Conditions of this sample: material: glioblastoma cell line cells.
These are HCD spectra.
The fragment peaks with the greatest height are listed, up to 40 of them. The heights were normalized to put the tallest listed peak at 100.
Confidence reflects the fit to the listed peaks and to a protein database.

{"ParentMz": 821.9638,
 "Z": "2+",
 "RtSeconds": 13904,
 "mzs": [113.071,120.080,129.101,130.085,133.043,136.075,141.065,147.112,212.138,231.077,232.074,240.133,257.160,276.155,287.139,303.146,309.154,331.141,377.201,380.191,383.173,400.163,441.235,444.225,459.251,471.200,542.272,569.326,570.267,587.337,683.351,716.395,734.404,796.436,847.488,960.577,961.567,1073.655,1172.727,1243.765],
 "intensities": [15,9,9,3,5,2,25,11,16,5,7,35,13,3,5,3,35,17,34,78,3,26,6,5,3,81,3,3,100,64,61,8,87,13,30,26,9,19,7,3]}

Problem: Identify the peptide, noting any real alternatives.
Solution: [+43.0058]-PVC[+57.0215]AVLLLFPITEK
Probability: 99%

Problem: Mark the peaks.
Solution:
ion	m/z
a1	113.071
imm F	120.080
y1-H2O	129.101
y1-NH3	130.085
imm C(cam)	133.043
b1	141.065
y1	147.112
a2	212.138
int C[+57.0215]A	232.074
b2	240.133
y2	276.155
int VC[+57.0215]A	331.141
y3	377.201
b3	400.163
int PITE	441.235
int C[+57.0215]AVL	444.225
b4	471.200
a5	542.272
y5-H2O	569.326
b5	570.267
y5	587.337
b6	683.351
y6-H2O	716.395
y6	734.404
b7	796.436
y7	847.488
y8	960.577
y9	1073.655
y10	1172.727
y11	1243.765

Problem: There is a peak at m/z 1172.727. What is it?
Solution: The peak at m/z 1172.727 belongs to y10, i.e. the last 10 residues (VLLLFPITEK), charge 1+.

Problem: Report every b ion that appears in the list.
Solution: b1, b2, b3, b4, b5, b6 and b7.

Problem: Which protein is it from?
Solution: Ubiquitin carboxyl-terminal hydrolase isozyme L3 (UCHL3, P15374), residues 48 to 61.